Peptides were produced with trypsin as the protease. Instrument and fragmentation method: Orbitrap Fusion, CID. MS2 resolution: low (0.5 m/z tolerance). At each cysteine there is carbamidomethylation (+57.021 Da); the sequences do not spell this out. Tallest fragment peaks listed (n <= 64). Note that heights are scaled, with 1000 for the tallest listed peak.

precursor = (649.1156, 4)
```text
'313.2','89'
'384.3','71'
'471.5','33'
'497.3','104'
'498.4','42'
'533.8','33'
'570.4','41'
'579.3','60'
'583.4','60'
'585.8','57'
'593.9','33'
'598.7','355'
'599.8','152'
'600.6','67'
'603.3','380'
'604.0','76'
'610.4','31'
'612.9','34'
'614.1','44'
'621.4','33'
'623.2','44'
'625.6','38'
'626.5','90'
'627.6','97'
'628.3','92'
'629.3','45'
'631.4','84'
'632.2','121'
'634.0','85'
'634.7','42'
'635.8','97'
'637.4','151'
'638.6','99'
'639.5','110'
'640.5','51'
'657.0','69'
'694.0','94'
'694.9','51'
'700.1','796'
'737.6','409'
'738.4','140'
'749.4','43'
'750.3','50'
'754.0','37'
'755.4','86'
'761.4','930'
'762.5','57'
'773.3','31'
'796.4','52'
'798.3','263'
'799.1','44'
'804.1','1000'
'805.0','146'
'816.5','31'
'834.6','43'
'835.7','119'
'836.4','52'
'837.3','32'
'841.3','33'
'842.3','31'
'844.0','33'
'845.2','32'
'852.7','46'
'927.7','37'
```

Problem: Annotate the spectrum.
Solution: {"y5": 628.3, "y13++": 749.4, "y15++": 835.7, "y19+++": 700.1, "y20+++": 737.6, "y21+++": 761.4, "y22+++": 804.1, "b3": 313.2, "b4": 384.3, "b5": 497.3, "b6": 626.5, "b8": 796.4, "b5 M+1": 498.4, "y5 M+1": 629.3}

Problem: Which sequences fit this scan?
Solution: ALQAIEGLKGDNEDQNVGIALLRR
Match confidence: 0.99

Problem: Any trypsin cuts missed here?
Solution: Yes; the enzyme missed 2, after K9 and R23.

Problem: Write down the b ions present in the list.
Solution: b3, b4, b5, b6 and b8.

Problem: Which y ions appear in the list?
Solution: y5, y13, y15, y19, y20, y21 and y22.

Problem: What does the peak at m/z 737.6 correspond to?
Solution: The peak at m/z 737.6 comes from y20+++, that is, the last 20 residues (IEGLKGDNEDQNVGIALLRR), charge 3+.